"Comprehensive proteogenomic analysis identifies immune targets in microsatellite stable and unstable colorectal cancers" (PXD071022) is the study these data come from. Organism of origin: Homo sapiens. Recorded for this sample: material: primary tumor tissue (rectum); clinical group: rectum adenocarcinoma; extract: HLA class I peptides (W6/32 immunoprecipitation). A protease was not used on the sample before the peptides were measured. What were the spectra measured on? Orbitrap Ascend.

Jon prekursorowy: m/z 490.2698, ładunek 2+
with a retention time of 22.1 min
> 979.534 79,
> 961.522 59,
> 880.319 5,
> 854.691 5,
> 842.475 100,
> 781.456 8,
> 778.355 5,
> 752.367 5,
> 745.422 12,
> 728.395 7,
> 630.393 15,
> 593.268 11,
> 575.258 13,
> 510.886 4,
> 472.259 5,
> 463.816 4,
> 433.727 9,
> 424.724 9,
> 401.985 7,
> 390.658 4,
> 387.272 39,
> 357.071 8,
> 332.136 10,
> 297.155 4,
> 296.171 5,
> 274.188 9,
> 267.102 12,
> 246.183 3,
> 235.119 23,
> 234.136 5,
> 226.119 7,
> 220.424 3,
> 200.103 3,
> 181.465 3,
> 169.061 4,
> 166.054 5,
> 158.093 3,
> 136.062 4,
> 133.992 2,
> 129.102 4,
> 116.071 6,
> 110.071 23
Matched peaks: y3 at 387.272; y5 at 630.393; y6 at 745.422; y7 at 842.475; b2 at 235.119; b5 at 593.268; b7^2+ at 424.724; y6-17 at 728.395; b3-18 at 332.136; b5-18 at 575.258; precursor at 979.534; imm. H at 110.071
Rank 1: HPDKDVRL (99%)
PTMs: none | Mass error: +0.4 ppm | Intensity explained: 62% | From protein: Sister chromatid cohesion protein PDS5 homolog B (PDS5B, Q9NTI5) | Protein positions: 71-78 | Precursor neutral mass: 978.525 Da